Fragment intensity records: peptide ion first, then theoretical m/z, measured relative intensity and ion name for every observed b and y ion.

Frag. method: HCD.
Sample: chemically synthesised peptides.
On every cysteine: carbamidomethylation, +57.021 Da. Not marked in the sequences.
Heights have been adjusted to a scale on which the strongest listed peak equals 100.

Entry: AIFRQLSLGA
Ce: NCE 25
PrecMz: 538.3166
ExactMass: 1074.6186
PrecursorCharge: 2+
peak_mz: [147.0764,185.1284,260.1605,347.1925,365.2239,408.7400,446.2560,460.2766,465.2820,488.2980,493.7927,588.3351,616.3566,729.4406,744.4363,816.4727,891.5047,929.5567,986.5782]
int: [75,20,28,19,4,25,6,4,9,7,25,3,9,54,9,92,52,100,14]
ann: ["y2","b2","y3","y4","b6 2+","b7 2+","y8 2+","y5","b8 2+","b4","b9 2+","y6","b5","b6","y7","b7","y8","b8","b9"]

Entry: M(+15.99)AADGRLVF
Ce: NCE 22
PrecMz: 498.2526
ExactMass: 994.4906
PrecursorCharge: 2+
peak_mz: [166.0863,219.0798,265.1547,290.1169,366.1789,389.2163,405.1439,415.7131,534.3398,591.3613,618.2664,706.3882,731.3505,777.4254,830.4189,848.4625]
int: [41,64,8,22,24,2,11,100,1,20,3,56,21,92,33,19]
ann: ["y1","b2","y2","b3","b7 2+","y7 2+","b4","b8 2+","y4","y5","b6","y6","b7","y7","b8","y8"]

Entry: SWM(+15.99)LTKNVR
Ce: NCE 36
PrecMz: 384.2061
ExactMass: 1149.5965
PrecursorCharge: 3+
peak_mz: [175.1190,274.1186,274.1874,309.1901,365.7321,388.2303,421.1540,439.2498,516.3253,617.3729,730.4570]
int: [60,10,18,17,9,61,2,12,49,100,50]
ann: ["y1","b2","y2","y5 2+","y6 2+","y3","b3","y7 2+","y4","y5","y6"]

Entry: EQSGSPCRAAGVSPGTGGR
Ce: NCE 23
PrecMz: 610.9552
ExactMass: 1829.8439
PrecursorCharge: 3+
peak_mz: [258.1085,272.6455,289.1619,316.1616,345.1405,365.6957,390.2096,394.2065,402.1619,429.7250,447.2310,487.2114,489.1940,522.7300,543.2941,544.2838,551.2407,600.7750,623.3094,631.3158,644.2910,671.8359,715.3519,730.3842,743.8626,771.8519,787.3786,851.4079,858.4428,929.4799,1044.4528,1101.4742,1200.5426]
int: [12,24,1,21,2,1,1,2,1,1,5,1,2,3,3,51,3,6,2,40,6,81,11,4,23,1,100,1,3,1,1,1,1]
ann: ["b2","y6 2+","y3","y7 2+","b3","y8 2+","y4","y9 2+","b4","y10 2+","y5","b9 2+","b5","b10 2+","y12 2+","y6","b11 2+","b12 2+","y13 2+","y7","b13 2+","y14 2+","y15 2+","y8","y16 2+","b16 2+","y17 2+","y18 2+","y10","y11","b10","b11","b12"]

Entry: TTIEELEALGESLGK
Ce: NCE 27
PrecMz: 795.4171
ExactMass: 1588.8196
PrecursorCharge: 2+
peak_mz: [147.1128,203.1026,204.1343,316.1867,317.2183,404.2504,445.2293,533.2930,574.2719,590.3144,687.3560,694.3694,703.3985,774.4356,816.3986,887.4357,903.4782,1000.5197,1016.5623,1145.6049,1274.6475,1387.7314]
int: [8,32,28,11,11,29,20,16,23,100,12,10,47,71,10,14,90,6,68,60,71,26]
ann: ["y1","b2","y2","b3","y3","y4","b4","y5","b5","y6","b6","y13 2+","y7","y8","b7","b8","y9","b9","y10","y11","y12","y13"]

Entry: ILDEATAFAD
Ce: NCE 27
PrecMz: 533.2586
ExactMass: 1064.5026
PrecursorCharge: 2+
peak_mz: [134.0448,205.0819,227.1754,352.1503,714.3668,861.4352]
int: [81,100,16,15,46,20]
ann: ["y1","y2","b2","y3","b7","b8"]

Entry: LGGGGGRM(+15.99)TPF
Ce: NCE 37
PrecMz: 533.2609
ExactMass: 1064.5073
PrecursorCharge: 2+
peak_mz: [166.0863,171.1128,228.1343,263.1390,364.1867,555.2997,667.3232,702.3351,724.3447,781.3661,803.3829,838.3876,895.4091,952.4305]
int: [1,38,8,100,4,6,4,4,5,8,14,9,20,52]
ann: ["y1","b2","b3","y2","y3","b7","y5","b8","y6","y7","b9","y8","y9","y10"]

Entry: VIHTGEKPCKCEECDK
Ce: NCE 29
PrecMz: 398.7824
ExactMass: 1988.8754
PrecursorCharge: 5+
peak_mz: [147.1128,175.6130,262.1397,350.2187,409.1597,420.6468,422.1704,451.8580,484.6942,513.8794,547.5620,551.2130,564.7095,593.2482,613.2360,677.2834,680.2556,741.8047,770.3154,820.8393,840.2863,968.3812,1128.4119,1225.4646]
int: [25,3,15,7,37,8,33,4,5,26,100,28,19,49,100,18,17,6,29,14,24,11,4,10]
ann: ["y1","b3 2+","y2","b3","y9 3+","y6 2+","y3","y10 3+","y7 2+","y12 3+","y13 3+","y4","y8 2+","y14 3+","y9 2+","y10 2+","y5","y11 2+","y12 2+","y13 2+","y6","y7","y8","y9"]

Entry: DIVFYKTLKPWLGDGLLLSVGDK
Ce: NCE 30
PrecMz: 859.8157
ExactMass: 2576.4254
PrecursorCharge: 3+
peak_mz: [147.1128,159.0899,229.1183,262.1397,319.1612,328.1867,418.2296,475.2551,505.2617,593.8375,603.3501,618.3457,638.3184,696.3897,731.4298,735.4036,752.9318,766.4134,799.4510,838.9560,844.5139,855.9931,867.4611,867.4667,901.5353,906.5169,924.0087,970.5644,980.5452,980.5508,1016.5623,1052.0961,1073.5837,1108.6401,1125.6302,1175.1644,1186.6677,1372.7471,1469.7998,1504.8562,1597.8948]
int: [11,2,100,7,30,83,13,25,30,1,3,17,8,2,18,31,2,2,10,7,4,3,11,11,21,13,2,19,12,12,8,15,51,6,16,7,23,6,25,1,2]
ann: ["y1","immonium W","b2","y2","y3","b3","y4","b4","y5","y12 2+","b10 2+","y6","b5","b11 2+","y7","y14 2+","b12 2+","b6","y15 2+","b14 2+","y8","y16 2+","b7","b15 2+","y9","y17 2+","b16 2+","y18 2+","b8","b17 2+","y10","y19 2+","y11","b9","y20 2+","y21 2+","y12","y13","y14","b12","y15"]

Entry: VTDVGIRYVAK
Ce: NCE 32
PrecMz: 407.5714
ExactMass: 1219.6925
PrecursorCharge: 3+
peak_mz: [147.1128,201.1234,218.1499,316.1503,317.2183,403.7478,453.2820,480.2816,510.7955,561.3193,636.3828,749.4669,806.4883,904.4887,905.5567,1020.5837]
int: [70,19,38,7,2,15,65,5,38,64,14,9,100,19,35,8]
ann: ["y1","b2","y2","b3","y3","y7 2+","y8 2+","y4","y9 2+","y10 2+","y5","y6","y7","b8","y8","y9"]

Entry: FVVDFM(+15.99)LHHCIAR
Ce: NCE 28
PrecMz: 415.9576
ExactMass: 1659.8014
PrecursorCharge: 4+
peak_mz: [175.1190,246.1561,247.1441,260.1390,328.6685,359.2401,397.1979,400.8637,439.2060,453.7400,461.2395,472.2288,472.5581,519.2708,527.2577,600.7919,656.3297,658.3054,707.8395,708.3336,793.3886,906.4727]
int: [8,6,16,3,7,3,17,12,7,11,3,13,7,13,19,50,26,100,12,10,11,5]
ann: ["y1","y2","b2","y4 2+","y5 2+","y3","y6 2+","y9 3+","y10 3+","y7 2+","b4","y11 3+","b11 3+","y4","y8 2+","y9 2+","y5","y10 2+","y11 2+","b11 2+","y6","y7"]

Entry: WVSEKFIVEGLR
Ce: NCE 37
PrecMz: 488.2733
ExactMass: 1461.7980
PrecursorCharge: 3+
peak_mz: [175.1190,288.2030,345.2245,373.1870,417.2476,474.2671,481.2951,502.2296,573.3355,589.3324,630.3246,638.8666,686.4196,777.3930,833.4880,890.4771,961.5829,1090.6255,1177.6576]
int: [33,4,58,1,1,61,11,2,100,6,1,3,81,4,91,1,16,4,2]
ann: ["y1","y2","y3","b3","y7 2+","y4","y8 2+","b4","y5","y10 2+","b5","y11 2+","y6","b6","y7","b7","y8","y9","y10"]

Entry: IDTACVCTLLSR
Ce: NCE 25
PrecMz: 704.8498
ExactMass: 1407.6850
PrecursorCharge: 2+
peak_mz: [175.1190,229.1183,262.1510,330.1660,375.2350,401.2031,488.3191,504.7519,540.2704,561.2337,589.3668,590.7943,648.3077,660.3021,749.3975,820.3328,848.4658,921.3805,1008.4965,1034.4645,1079.5336,1147.5486,1180.5813,1295.6083]
int: [4,28,23,24,21,10,10,25,7,8,17,31,6,8,86,2,61,3,100,5,35,3,30,19]
ann: ["y1","b2","y2","b3","y3","b4","y4","y8 2+","y9 2+","b5","y5","y10 2+","y11 2+","b6","y6","b7","y7","b8","y8","b9","y9","b10","y10","y11"]